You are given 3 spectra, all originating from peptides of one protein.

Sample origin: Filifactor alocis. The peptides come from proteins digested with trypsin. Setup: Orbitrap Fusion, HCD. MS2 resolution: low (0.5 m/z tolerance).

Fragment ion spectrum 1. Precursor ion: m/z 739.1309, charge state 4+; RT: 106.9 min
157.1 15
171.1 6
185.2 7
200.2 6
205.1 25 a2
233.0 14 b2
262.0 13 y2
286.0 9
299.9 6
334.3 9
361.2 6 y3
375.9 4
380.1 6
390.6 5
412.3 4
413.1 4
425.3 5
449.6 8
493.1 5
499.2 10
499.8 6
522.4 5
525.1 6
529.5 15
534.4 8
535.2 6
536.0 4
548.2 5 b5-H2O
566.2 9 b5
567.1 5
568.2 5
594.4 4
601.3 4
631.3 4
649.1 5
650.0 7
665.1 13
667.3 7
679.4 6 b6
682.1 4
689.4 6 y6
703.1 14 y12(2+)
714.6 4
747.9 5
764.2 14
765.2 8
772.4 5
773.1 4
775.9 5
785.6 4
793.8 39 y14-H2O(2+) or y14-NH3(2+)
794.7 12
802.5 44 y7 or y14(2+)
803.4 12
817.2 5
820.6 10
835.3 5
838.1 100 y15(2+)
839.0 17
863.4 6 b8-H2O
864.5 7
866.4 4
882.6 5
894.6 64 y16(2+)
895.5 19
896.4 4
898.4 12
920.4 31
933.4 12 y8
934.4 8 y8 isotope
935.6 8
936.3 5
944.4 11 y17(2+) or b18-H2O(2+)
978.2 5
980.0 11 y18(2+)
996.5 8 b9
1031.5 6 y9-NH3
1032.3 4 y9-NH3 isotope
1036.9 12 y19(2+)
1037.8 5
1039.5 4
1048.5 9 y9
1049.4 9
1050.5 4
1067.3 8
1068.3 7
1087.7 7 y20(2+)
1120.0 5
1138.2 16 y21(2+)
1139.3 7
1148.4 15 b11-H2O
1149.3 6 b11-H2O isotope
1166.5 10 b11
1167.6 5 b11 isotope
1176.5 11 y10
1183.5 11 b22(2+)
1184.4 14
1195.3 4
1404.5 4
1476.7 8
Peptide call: TMLGYLTTDAVIAQADLQDMLTRAVDK
ID confidence: 99%

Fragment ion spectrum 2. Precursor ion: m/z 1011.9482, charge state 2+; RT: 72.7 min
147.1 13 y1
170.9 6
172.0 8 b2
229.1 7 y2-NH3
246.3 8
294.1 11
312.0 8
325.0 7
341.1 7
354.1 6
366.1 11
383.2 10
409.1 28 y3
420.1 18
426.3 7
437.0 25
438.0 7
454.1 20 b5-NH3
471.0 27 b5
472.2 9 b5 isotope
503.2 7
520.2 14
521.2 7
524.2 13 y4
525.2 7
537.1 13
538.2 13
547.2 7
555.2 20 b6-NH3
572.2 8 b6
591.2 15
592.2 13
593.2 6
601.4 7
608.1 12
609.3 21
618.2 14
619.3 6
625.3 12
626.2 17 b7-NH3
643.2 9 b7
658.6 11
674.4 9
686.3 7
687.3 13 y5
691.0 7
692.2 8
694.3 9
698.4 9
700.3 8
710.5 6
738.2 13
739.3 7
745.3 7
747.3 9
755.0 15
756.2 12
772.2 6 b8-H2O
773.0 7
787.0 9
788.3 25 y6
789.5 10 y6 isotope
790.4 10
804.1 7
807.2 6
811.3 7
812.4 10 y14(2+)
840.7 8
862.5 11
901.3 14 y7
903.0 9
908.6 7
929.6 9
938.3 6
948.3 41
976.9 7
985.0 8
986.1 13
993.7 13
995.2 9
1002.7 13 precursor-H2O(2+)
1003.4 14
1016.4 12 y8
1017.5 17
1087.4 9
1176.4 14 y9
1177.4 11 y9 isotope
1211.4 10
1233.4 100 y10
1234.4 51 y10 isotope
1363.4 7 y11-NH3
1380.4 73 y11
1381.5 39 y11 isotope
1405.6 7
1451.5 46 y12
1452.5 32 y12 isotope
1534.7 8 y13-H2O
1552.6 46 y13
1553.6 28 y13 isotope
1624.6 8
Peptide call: GNNNATAFGC[Carbamidomethyl]DLTYDYVK
ID confidence: 99%

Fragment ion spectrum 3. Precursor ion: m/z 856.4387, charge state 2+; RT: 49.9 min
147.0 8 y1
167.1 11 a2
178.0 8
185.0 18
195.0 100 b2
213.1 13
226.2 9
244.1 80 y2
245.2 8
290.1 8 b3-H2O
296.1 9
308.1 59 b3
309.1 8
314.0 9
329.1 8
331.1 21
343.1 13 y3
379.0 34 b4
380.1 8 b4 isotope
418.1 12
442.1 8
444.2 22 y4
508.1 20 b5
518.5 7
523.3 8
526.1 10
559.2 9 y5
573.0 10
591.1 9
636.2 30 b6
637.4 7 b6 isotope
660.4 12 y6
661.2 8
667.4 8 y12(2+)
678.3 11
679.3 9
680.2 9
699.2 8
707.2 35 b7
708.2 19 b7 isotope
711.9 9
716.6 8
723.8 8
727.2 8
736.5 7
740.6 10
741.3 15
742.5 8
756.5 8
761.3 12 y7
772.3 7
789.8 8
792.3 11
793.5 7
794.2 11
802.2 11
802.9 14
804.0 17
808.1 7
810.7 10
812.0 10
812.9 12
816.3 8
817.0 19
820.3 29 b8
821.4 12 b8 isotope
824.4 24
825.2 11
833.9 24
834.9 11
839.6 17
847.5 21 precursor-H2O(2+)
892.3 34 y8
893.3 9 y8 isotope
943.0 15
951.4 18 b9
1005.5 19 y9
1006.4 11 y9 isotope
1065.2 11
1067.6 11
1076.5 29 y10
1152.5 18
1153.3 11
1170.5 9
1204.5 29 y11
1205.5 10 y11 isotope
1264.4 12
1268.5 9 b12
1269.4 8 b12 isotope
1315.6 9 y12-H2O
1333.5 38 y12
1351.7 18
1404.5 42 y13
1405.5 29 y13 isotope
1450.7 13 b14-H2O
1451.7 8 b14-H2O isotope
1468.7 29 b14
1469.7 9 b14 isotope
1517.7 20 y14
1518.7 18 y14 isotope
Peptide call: GHIAEQAIMTTDTVPK
ID confidence: 99%

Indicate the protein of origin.
Arginine biosynthesis bifunctional protein ArgJ (argJ, D6GTX8).

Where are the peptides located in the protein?
GHIAEQAIMTTDTVPK (147-162), TMLGYLTTDAVIAQADLQDMLTRAVDK (193-219), GNNNATAFGCDLTYDYVK (384-401).

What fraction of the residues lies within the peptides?
15%, that is 61 of 408 residues.